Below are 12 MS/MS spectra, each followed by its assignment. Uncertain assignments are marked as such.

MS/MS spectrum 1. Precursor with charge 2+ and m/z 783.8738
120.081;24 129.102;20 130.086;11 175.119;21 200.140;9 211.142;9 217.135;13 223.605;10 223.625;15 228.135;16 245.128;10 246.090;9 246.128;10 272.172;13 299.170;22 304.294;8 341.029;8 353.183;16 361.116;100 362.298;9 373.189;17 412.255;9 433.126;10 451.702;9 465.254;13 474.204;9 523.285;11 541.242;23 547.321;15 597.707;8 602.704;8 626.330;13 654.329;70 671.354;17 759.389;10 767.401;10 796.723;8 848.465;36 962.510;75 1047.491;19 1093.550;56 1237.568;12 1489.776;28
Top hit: MNDLMNGIMSLTAR
Certainty: very high, 99%
Modifications: none
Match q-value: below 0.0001
From protein: histidine kinase (NVIE_001570, A0A060HME2)
Protein positions: 228-241
Order not shown by the fragments: M1-N2, G7-M9, S10-A13
Peak annotations:
120.081;24 [unknown] 129.102;20 [unknown] 130.086;11 [unknown] 175.119;21 [y(1)] 200.140;9 [unknown] 211.142;9 [unknown] 217.135;13 [unknown] 223.605;10 [unknown] 223.625;15 [unknown] 228.135;16 [unknown] 245.128;10 [unknown] 246.090;9 [b(2)] 246.128;10 [unknown] 272.172;13 [unknown] 299.170;22 [unknown] 304.294;8 [unknown] 341.029;8 [unknown] 353.183;16 [unknown] 361.116;100 [b(3)] 362.298;9 [unknown] 373.189;17 [unknown] 412.255;9 [unknown] 433.126;10 [unknown] 451.702;9 [unknown] 465.254;13 [unknown] 474.204;9 [b(4)] 523.285;11 [unknown] 541.242;23 [unknown] 547.321;15 [y(5)] 597.707;8 [unknown] 602.704;8 [unknown] 626.330;13 [unknown] 654.329;70 [unknown] 671.354;17 [unknown] 759.389;10 [unknown] 767.401;10 [unknown] 796.723;8 [unknown] 848.465;36 [y(8)] 962.510;75 [y(9)] 1047.491;19 [unknown] 1093.550;56 [y(10)] 1237.568;12 [unknown] 1489.776;28 [unknown]

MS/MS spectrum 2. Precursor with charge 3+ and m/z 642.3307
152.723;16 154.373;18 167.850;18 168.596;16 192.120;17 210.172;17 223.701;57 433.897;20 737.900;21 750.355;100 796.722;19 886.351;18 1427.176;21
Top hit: IIPFC(+57.02)AFNVIPEWYR
Certainty: low, 60%
Peak annotations:
152.723;16 [unknown] 154.373;18 [unknown] 167.850;18 [unknown] 168.596;16 [unknown] 192.120;17 [unknown] 210.172;17 [unknown] 223.701;57 [unknown] 433.897;20 [unknown] 737.900;21 [unknown] 750.355;100 [y(5)] 796.722;19 [unknown] 886.351;18 [unknown] 1427.176;21 [unknown]

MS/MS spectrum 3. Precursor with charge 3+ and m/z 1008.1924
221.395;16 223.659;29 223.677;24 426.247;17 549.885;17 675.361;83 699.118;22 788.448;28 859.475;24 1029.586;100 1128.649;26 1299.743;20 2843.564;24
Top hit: APPAASGGSDGGMAWAGIGLGIVGIAIGAVAMAR
Certainty: low, 60%
Peak annotations:
221.395;16 [unknown] 223.659;29 [unknown] 223.677;24 [unknown] 426.247;17 [unknown] 549.885;17 [unknown] 675.361;83 [y(7)] 699.118;22 [unknown] 788.448;28 [y(8)] 859.475;24 [y(9)] 1029.586;100 [y(11)] 1128.649;26 [y(12)] 1299.743;20 [unknown] 2843.564;24 [unknown]

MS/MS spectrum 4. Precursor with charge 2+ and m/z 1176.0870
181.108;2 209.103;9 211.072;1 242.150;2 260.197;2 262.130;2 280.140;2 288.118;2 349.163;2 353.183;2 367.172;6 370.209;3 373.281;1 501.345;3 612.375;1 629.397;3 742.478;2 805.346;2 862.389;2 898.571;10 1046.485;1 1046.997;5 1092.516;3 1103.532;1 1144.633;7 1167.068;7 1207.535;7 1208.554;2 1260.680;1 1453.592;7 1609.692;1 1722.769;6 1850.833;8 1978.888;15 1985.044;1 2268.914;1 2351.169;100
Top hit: HAASPEVREDDMDGVIQQILK
Certainty: very high, 99%
Modifications: none
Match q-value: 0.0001
From protein: Uncharacterized protein (NVIE_004790, A0A060HH45)
Protein positions: 59-79
Order not shown by the fragments: H1-A2, P5-D10, M12-D13, G14-V15, L20-K21
Peak annotations:
181.108;2 [a(2)] 209.103;9 [b(2)] 211.072;1 [unknown] 242.150;2 [internal-IQ] 260.197;2 [y(2)] 262.130;2 [b(3)-H2O] 280.140;2 [b(3)] 288.118;2 [unknown] 349.163;2 [b(4)-H2O] 353.183;2 [unknown] 367.172;6 [b(4)] 370.209;3 [internal-IQQ] 373.281;1 [y(3)] 501.345;3 [y(4)] 612.375;1 [y(5)-NH3] 629.397;3 [y(5)] 742.478;2 [y(6)] 805.346;2 [b(15)++] 862.389;2 [unknown] 898.571;10 [y(8)] 1046.485;1 [b(19)++] 1046.997;5 [unknown] 1092.516;3 [b(10)] 1103.532;1 [unknown] 1144.633;7 [y(10)] 1167.068;7 [precursor-H2O++] 1207.535;7 [b(11)] 1208.554;2 [unknown] 1260.680;1 [unknown] 1453.592;7 [b(13)] 1609.692;1 [b(15)] 1722.769;6 [b(16)] 1850.833;8 [b(17)] 1978.888;15 [b(18)] 1985.044;1 [unknown] 2268.914;1 [unknown] 2351.169;100 [precursor]

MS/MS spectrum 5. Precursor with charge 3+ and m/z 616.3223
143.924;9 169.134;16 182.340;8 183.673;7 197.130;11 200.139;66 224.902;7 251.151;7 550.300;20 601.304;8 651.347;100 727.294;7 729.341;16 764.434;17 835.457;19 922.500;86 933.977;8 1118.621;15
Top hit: NIDSGIEPVSAITEVFR
Certainty: high, 90%
Modifications: none
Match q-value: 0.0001
From protein: Putative GTP binding protein (NVIE_006170, A0A060HHK9)
Protein positions: 159-175
Order not shown by the fragments: N1-E7, P8-V9, S10-A11, E14-R17
Peak annotations:
143.924;9 [unknown] 169.134;16 [internal-PV-CO] 182.340;8 [unknown] 183.673;7 [unknown] 197.130;11 [internal-PV] 200.139;66 [a(2)] 224.902;7 [unknown] 251.151;7 [unknown] 550.300;20 [y(4)] 601.304;8 [unknown] 651.347;100 [y(5)] 727.294;7 [unknown] 729.341;16 [b(7)] 764.434;17 [y(6)] 835.457;19 [unknown] 922.500;86 [y(8)] 933.977;8 [unknown] 1118.621;15 [y(10)]

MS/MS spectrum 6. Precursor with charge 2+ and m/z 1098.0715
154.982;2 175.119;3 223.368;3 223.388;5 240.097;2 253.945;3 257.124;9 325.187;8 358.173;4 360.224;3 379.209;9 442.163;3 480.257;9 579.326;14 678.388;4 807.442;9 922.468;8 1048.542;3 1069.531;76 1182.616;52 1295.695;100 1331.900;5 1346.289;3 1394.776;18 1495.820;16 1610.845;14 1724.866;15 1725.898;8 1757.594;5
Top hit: ITQQNDTVLIFDEVVTGFR
Certainty: very high, 99%
Modifications: none
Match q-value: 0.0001
From protein: Glutamate-1-semialdehyde 2,1-aminomutase (hemL2, A0A060HNL0)
Protein positions: 234-252
Order not shown by the fragments: I1-Q4, G17-F18
Peak annotations:
154.982;2 [unknown] 175.119;3 [y(1)] 223.368;3 [unknown] 223.388;5 [unknown] 240.097;2 [unknown] 253.945;3 [unknown] 257.124;9 [internal-QQ] 325.187;8 [b(3)-H2O] 358.173;4 [internal-TQQ] 360.224;3 [unknown] 379.209;9 [y(3)] 442.163;3 [unknown] 480.257;9 [y(4)] 579.326;14 [y(5)] 678.388;4 [y(6)] 807.442;9 [y(7)] 922.468;8 [y(8)] 1048.542;3 [unknown] 1069.531;76 [y(9)] 1182.616;52 [y(10)] 1295.695;100 [y(11)] 1331.900;5 [unknown] 1346.289;3 [unknown] 1394.776;18 [y(12)] 1495.820;16 [y(13)] 1610.845;14 [y(14)] 1724.866;15 [y(15)] 1725.898;8 [unknown] 1757.594;5 [unknown]

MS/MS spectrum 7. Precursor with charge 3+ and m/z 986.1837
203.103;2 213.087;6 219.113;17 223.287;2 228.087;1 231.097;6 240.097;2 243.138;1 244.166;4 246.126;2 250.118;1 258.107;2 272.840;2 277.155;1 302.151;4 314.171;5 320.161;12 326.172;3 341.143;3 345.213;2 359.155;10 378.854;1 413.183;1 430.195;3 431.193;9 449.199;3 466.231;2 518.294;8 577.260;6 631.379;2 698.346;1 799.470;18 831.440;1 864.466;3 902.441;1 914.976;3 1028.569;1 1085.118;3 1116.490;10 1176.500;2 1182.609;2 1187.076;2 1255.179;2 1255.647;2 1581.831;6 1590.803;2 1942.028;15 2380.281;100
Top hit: FATEQPDLILTNGMAHRYVPAIGQSVK
Certainty: high, 90%
Modifications: none
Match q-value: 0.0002
From protein: Copper-containing nitrite reductase (nirK, A0A060HKX3)
Protein positions: 204-230
Order not shown by the fragments: F1-A2, P6-L8, N12-V19, P20-A21, G23-K27
Peak annotations:
203.103;2 [internal-TE-CO] 213.087;6 [internal-PD] 219.113;17 [b(2)] 223.287;2 [unknown] 228.087;1 [unknown] 231.097;6 [internal-TE] 240.097;2 [internal-EQ-H2O] 243.138;1 [unknown] 244.166;4 [unknown] 246.126;2 [unknown] 250.118;1 [unknown] 258.107;2 [internal-EQ] 272.840;2 [unknown] 277.155;1 [unknown] 302.151;4 [b(3)-H2O] 314.171;5 [unknown] 320.161;12 [b(3)] 326.172;3 [internal-PDL] 341.143;3 [internal-QPD] 345.213;2 [unknown] 359.155;10 [internal-TEQ] 378.854;1 [unknown] 413.183;1 [unknown] 430.195;3 [internal-ATEQ] 431.193;9 [b(4)-H2O] 449.199;3 [b(4)] 466.231;2 [unknown] 518.294;8 [y(5)] 577.260;6 [b(5)] 631.379;2 [y(6)] 698.346;1 [unknown] 799.470;18 [y(8)] 831.440;1 [unknown] 864.466;3 [y(16)++] 902.441;1 [b(8)] 914.976;3 [y(17)++] 1028.569;1 [unknown] 1085.118;3 [unknown] 1116.490;10 [unknown] 1176.500;2 [unknown] 1182.609;2 [unknown] 1187.076;2 [unknown] 1255.179;2 [unknown] 1255.647;2 [unknown] 1581.831;6 [unknown] 1590.803;2 [unknown] 1942.028;15 [y(18)] 2380.281;100 [y(22)]

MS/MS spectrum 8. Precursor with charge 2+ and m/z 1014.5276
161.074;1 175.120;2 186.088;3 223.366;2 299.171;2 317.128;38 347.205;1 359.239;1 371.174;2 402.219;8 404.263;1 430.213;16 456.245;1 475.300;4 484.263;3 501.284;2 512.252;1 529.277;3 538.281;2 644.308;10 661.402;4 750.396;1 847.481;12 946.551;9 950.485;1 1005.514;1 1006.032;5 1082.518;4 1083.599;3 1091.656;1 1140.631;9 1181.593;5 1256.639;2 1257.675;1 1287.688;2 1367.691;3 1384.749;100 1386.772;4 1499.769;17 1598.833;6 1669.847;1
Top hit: MGQLVDPFGHVWSVATRK
Certainty: very high, 99%
Modifications: none
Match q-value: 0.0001
From protein: Putative glyoxalase/bleomycin resistance protein/dioxygenase (NVIE_025150, A0A060HJQ9)
Protein positions: 123-140
Order not shown by the fragments: M1-Q3, S13-V14, T16-K18
Peak annotations:
161.074;1 [a(2)] 175.120;2 [unknown] 186.088;3 [internal-GQ] 223.366;2 [unknown] 299.171;2 [internal-GQL] 317.128;38 [b(3)] 347.205;1 [unknown] 359.239;1 [unknown] 371.174;2 [unknown] 402.219;8 [a(4)] 404.263;1 [y(3)] 430.213;16 [b(4)] 456.245;1 [internal-QLVD] 475.300;4 [y(4)] 484.263;3 [unknown] 501.284;2 [a(5)] 512.252;1 [b(5)-NH3] 529.277;3 [b(5)] 538.281;2 [internal-PFGHV] 644.308;10 [b(6)] 661.402;4 [y(6)] 750.396;1 [y(13)++] 847.481;12 [y(7)] 946.551;9 [y(8)] 950.485;1 [unknown] 1005.514;1 [precursor-H2O++] 1006.032;5 [unknown] 1082.518;4 [b(10)] 1083.599;3 [y(9)] 1091.656;1 [unknown] 1140.631;9 [y(10)] 1181.593;5 [b(11)] 1256.639;2 [unknown] 1257.675;1 [unknown] 1287.688;2 [y(11)] 1367.691;3 [unknown] 1384.749;100 [y(12)] 1386.772;4 [unknown] 1499.769;17 [y(13)] 1598.833;6 [y(14)] 1669.847;1 [unknown]

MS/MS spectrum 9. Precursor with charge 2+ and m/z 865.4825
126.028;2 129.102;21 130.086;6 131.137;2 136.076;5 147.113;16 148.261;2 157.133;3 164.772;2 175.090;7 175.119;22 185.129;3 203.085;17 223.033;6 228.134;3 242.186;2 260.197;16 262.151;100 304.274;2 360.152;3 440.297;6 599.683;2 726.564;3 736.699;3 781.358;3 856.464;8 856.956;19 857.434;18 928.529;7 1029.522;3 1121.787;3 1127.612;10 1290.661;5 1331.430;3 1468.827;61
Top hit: IGLRYPVEVGLVGDSR
Certainty: high, 90%
Modifications: none
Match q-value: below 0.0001
From protein: Putative pyruvate dehydrogenase/ pyruvate oxidase (pox, A0A060HL06)
Protein positions: 304-319
Order not shown by the fragments: I1-R4, P6-E8, V9-D14
Peak annotations:
126.028;2 [unknown] 129.102;21 [unknown] 130.086;6 [unknown] 131.137;2 [unknown] 136.076;5 [imm(Y)] 147.113;16 [unknown] 148.261;2 [unknown] 157.133;3 [unknown] 164.772;2 [unknown] 175.090;7 [unknown] 175.119;22 [y(1)] 185.129;3 [unknown] 203.085;17 [unknown] 223.033;6 [unknown] 228.134;3 [unknown] 242.186;2 [unknown] 260.197;16 [unknown] 262.151;100 [y(2)] 304.274;2 [unknown] 360.152;3 [y(3)-NH3] 440.297;6 [b(4)] 599.683;2 [unknown] 726.564;3 [unknown] 736.699;3 [unknown] 781.358;3 [unknown] 856.464;8 [precursor-H2O++] 856.956;19 [precursor-NH3++] 857.434;18 [unknown] 928.529;7 [b(8)] 1029.522;3 [unknown] 1121.787;3 [unknown] 1127.612;10 [y(11)] 1290.661;5 [y(12)] 1331.430;3 [unknown] 1468.827;61 [b(14)]

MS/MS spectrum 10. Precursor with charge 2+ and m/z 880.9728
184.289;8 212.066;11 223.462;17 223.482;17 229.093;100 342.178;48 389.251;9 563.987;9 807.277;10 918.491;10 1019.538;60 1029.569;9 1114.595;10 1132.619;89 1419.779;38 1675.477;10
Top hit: NNLSSLLTSAIEETLR
Certainty: high, 90%
Modifications: none
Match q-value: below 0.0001
From protein: Putative cytochrome P450 YjiB (yjiB, A0A060HSP4)
Protein positions: 257-272
Order not shown by the fragments: S4-L6, S9-E13, T14-R16
Peak annotations:
184.289;8 [unknown] 212.066;11 [b(2)-NH3] 223.462;17 [unknown] 223.482;17 [unknown] 229.093;100 [b(2)] 342.178;48 [b(3)] 389.251;9 [y(3)] 563.987;9 [unknown] 807.277;10 [unknown] 918.491;10 [y(8)] 1019.538;60 [y(9)] 1029.569;9 [unknown] 1114.595;10 [unknown] 1132.619;89 [y(10)] 1419.779;38 [y(13)] 1675.477;10 [unknown]

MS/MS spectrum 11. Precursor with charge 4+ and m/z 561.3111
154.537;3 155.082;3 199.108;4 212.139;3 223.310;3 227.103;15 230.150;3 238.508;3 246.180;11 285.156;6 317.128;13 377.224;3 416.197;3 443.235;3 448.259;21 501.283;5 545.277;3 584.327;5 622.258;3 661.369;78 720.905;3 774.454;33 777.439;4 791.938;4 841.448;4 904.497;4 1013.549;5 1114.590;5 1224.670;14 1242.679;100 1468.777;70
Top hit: KTTAAIIRGDGTGPELVNAMVK
Certainty: high, 90%
Modifications: none
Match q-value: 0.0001
From protein: Putative isocitrate/isopropylmalate dehydrogenase (icd, A0A060HKT0)
Protein positions: 4-25
Order not shown by the fragments: K1-T2, T3-G13, P14-E15, V17-N18, V21-K22
Peak annotations:
154.537;3 [unknown] 155.082;3 [internal-GP] 199.108;4 [internal-PE-CO] 212.139;3 [b(2)-H2O] 223.310;3 [unknown] 227.103;15 [internal-PE] 230.150;3 [b(2)] 238.508;3 [unknown] 246.180;11 [y(2)] 285.156;6 [internal-VNA] 317.128;13 [internal-NAM] 377.224;3 [y(3)] 416.197;3 [internal-VNAM] 443.235;3 [unknown] 448.259;21 [y(4)] 501.283;5 [unknown] 545.277;3 [y(5)-NH3] 584.327;5 [b(12)-H2O++] 622.258;3 [unknown] 661.369;78 [y(6)] 720.905;3 [unknown] 774.454;33 [y(7)] 777.439;4 [unknown] 791.938;4 [unknown] 841.448;4 [unknown] 904.497;4 [unknown] 1013.549;5 [unknown] 1114.590;5 [unknown] 1224.670;14 [b(13)-H2O] 1242.679;100 [b(13)] 1468.777;70 [b(15)]

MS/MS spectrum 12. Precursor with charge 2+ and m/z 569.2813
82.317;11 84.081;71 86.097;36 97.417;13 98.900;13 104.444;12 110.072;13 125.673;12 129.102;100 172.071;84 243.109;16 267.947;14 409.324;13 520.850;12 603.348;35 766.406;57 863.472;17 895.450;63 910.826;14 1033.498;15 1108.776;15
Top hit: NGAEYVESLR
Certainty: high, 90%
Modifications: none
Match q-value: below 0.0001
From protein: 4-hydroxybutyryl-CoA dehydratase (NVIE_017160, A0A060HL93)
Protein positions: 5-14
Order not shown by the fragments: N1-G2, V6-R10
Peak annotations:
82.317;11 [unknown] 84.081;71 [unknown] 86.097;36 [imm(L/I)] 97.417;13 [unknown] 98.900;13 [unknown] 104.444;12 [unknown] 110.072;13 [unknown] 125.673;12 [unknown] 129.102;100 [unknown] 172.071;84 [b(2)] 243.109;16 [b(3)] 267.947;14 [unknown] 409.324;13 [unknown] 520.850;12 [unknown] 603.348;35 [y(5)] 766.406;57 [y(6)] 863.472;17 [unknown] 895.450;63 [y(7)] 910.826;14 [unknown] 1033.498;15 [unknown] 1108.776;15 [unknown]

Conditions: The sample under study is from Nitrososphaera viennensis EN76. The digest was prepared with trypsin. Spectra from Q Exactive Plus. Multiply charged fragments may be listed at their singly charged m/z, since the data were charge-deconvoluted.